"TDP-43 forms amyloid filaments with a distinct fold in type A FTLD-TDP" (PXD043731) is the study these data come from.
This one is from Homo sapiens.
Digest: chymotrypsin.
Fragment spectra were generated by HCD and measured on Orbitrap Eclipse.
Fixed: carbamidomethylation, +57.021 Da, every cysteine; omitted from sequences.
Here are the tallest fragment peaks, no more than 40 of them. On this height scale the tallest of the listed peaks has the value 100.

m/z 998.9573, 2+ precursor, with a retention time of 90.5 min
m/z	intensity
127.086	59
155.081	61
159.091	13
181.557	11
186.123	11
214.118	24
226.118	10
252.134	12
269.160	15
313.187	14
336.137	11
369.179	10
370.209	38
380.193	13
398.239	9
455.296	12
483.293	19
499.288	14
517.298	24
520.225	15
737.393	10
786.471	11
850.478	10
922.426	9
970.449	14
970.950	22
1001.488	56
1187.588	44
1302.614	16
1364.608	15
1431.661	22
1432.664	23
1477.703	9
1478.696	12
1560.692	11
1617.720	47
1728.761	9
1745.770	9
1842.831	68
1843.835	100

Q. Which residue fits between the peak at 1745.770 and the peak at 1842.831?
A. Peak-to-peak difference 97.061; matches proline (P), residue mass 97.053.

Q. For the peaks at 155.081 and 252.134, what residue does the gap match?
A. Difference 97.053, in line with proline (P) (residue mass 97.053).

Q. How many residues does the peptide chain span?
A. Residues: 18.

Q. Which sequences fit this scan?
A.
1. GPPQGEEDSVPRDLPSWM: 0.99

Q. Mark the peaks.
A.
ion	m/z
y16 iso1	1843.84
y16	1842.83
b2	155.08
a2	127.09
y8	1001.49
y14	1617.72
y10	1187.59
y12 iso1	1432.66
y12	1431.66
y17++ iso1	970.95
y11	1302.61
y4	520.23
b13	1364.61
y17++	970.45
b4	380.19
W immonium	159.09
b3	252.13
b14 iso1	1478.70
y2	336.14
y13	1560.69
int PQ	226.12
y15-NH3	1728.76
b14	1477.70
y15	1745.77

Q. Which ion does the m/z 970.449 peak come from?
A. It is y17++ at m/z 970.449: the last 17 residues (PPQGEEDSVPRDLPSWM), charge 2+.